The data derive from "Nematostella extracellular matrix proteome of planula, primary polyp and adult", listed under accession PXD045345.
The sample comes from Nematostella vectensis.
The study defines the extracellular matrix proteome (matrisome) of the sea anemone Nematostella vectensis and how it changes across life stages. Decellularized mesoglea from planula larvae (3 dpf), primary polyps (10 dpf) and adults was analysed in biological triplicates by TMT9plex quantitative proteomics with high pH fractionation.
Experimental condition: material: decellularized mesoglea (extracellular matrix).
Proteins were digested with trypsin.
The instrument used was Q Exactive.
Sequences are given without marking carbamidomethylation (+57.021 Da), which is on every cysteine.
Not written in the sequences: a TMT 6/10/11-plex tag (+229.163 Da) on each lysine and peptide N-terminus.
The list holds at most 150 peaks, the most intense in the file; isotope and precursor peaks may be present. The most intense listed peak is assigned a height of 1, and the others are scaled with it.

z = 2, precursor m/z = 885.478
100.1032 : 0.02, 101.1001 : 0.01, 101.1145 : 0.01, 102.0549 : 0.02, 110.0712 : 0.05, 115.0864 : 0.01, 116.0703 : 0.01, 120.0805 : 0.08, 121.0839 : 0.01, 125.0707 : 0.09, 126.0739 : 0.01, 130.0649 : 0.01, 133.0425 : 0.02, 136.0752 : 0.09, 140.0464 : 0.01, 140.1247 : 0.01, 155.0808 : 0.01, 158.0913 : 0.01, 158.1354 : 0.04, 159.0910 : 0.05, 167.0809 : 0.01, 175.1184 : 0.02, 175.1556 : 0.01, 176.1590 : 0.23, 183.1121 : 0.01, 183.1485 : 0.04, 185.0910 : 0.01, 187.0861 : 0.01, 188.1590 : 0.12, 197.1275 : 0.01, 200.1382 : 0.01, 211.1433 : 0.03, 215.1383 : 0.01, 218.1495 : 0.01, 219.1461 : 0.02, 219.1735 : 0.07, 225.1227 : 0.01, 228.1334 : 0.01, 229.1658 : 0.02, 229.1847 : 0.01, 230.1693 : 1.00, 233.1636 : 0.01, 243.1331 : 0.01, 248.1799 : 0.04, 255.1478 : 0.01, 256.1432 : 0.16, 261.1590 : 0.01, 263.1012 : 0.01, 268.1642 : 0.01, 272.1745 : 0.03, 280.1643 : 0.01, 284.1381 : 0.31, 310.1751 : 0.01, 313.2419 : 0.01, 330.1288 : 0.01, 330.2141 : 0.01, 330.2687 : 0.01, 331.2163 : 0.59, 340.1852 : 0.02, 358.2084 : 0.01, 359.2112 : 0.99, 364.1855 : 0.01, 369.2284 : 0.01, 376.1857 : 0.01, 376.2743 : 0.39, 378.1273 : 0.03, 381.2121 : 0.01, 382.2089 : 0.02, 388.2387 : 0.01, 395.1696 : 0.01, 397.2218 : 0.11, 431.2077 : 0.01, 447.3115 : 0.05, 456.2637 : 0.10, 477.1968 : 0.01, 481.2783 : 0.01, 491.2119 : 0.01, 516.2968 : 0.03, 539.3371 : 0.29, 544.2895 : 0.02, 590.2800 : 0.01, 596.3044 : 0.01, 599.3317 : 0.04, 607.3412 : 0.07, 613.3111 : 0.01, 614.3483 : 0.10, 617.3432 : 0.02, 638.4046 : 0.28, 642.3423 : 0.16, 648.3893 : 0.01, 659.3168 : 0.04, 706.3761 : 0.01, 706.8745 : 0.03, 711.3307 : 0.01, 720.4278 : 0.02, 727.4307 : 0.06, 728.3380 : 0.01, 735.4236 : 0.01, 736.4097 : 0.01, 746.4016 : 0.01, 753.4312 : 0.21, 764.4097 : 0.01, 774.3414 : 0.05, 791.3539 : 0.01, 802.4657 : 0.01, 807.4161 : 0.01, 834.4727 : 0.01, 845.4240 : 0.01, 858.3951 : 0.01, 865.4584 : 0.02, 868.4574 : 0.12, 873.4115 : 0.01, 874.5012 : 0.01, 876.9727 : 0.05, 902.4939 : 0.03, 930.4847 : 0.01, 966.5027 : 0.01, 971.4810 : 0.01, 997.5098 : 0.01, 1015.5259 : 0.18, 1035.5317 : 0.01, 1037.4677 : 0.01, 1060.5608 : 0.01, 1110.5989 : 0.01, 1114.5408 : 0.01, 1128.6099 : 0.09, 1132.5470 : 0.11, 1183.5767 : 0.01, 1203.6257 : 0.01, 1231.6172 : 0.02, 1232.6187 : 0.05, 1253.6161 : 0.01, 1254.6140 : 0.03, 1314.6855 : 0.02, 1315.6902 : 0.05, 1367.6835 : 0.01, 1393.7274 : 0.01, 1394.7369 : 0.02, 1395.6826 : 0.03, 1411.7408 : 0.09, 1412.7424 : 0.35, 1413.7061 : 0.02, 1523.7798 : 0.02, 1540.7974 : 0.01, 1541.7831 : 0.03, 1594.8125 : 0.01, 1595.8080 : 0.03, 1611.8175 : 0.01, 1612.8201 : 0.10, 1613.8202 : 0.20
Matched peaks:
- y1+ +K, 376.2743
- y2+ +Y, 539.3371
- y3+ +V, 638.4046
- y4+ +D, 753.4312
- y5+ +D, 868.4574
- y6+ +F, 1015.5259
- y7+ +L, 1128.6099
- y8+ +W, 1314.6855
- y9+ +P, 1411.7408
- y9++, 706.3761
- b1+ +E, 359.2112
- b2+ +P, 456.2637
- b3+ +W, 642.3423
- b5+ +LF, 902.4939
- b7+ +DD, 1132.5470
- b8+ +V, 1231.6172
- y4-H2O+, 735.4236
- y4-NH3+, 736.4097
- y6-H2O+, 997.5098
- y7-H2O+, 1110.5989
- y9-H2O+, 1393.7274
- b7-H2O+, 1114.5408
- a1+, 331.2163
- a3+, 614.3483
- a5+, 874.5012
- a8+, 1203.6257
- int. LF-CO, 233.1636
- int. PW-CO, 256.1432
- int. LF, 261.1590
- int. FD, 263.1012
- int. PW, 284.1381
- int. DDV, 330.1288
- int. LFD, 376.1857
- int. FDD, 378.1273
- int. PWL, 397.2218
- int. FDDV, 477.1968
- int. LFDD, 491.2119
- int. PWLF, 544.2895
- int. PWLFD, 659.3168
- int. PWLFDD, 774.3414
- E immonium, 102.0549
- F immonium, 120.0805
- Y immonium, 136.0752
- W immonium, 159.0910
- tag ion, 230.1693
- F immonium 13C, 121.0839
Proposed sequence: EPWLFDDVYK
Match probability: 0.99
Molecular formula: C80[13C]8H126N14[15N]2O22 | Share of listed intensity explained: 68% | Backbone bonds with an ion: 9 of 9 | Organism: Nematostella vectensis | Order not shown by the fragments: none